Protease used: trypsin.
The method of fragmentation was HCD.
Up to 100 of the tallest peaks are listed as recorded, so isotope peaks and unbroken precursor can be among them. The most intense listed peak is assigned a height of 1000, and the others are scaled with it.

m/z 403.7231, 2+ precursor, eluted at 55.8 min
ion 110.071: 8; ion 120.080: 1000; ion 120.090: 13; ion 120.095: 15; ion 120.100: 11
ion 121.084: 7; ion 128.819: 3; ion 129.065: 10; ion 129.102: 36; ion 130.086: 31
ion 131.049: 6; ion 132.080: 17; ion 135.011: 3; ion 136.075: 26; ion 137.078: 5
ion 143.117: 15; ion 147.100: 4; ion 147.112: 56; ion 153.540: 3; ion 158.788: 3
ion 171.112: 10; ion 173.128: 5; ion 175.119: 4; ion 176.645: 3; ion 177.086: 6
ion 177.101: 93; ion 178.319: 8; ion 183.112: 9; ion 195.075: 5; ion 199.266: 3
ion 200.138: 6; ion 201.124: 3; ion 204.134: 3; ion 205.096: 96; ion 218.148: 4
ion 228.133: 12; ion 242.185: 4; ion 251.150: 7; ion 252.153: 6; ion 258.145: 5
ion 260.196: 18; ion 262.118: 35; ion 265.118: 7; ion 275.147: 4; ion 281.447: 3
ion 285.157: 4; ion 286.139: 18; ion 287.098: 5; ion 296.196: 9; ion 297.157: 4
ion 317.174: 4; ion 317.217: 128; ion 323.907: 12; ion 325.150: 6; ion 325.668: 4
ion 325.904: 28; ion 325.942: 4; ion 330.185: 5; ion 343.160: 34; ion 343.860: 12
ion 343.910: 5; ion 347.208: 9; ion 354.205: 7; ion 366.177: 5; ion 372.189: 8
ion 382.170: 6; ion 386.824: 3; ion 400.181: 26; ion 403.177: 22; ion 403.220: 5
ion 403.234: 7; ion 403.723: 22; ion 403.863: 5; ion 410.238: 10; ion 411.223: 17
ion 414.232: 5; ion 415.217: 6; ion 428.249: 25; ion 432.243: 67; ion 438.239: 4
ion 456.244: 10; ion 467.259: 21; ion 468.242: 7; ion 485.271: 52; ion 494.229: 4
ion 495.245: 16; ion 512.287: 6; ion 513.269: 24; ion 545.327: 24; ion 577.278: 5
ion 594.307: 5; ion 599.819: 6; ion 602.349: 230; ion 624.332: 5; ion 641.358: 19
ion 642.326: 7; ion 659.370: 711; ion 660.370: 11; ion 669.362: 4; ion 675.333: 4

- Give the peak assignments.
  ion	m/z
immonium F	120.08
y1-18	129.10
y1-17	130.09
int GL-28	143.12
y1	147.11
int GL	171.11
a2	177.10
b2	205.10
int GGL	228.13
y2-18	242.19
y2	260.20
b3	262.12
int GLD	286.14
y3	317.22
y7^2	330.19
int GGLD	343.16
parent^2	403.72
y4-18	414.23
y4-17	415.22
y4	432.24
y5	545.33
y6	602.35
y7-18	641.36
b7-18	642.33
y7	659.37
y7 13C	660.37

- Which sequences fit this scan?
  1. FGGLDGLK (confident)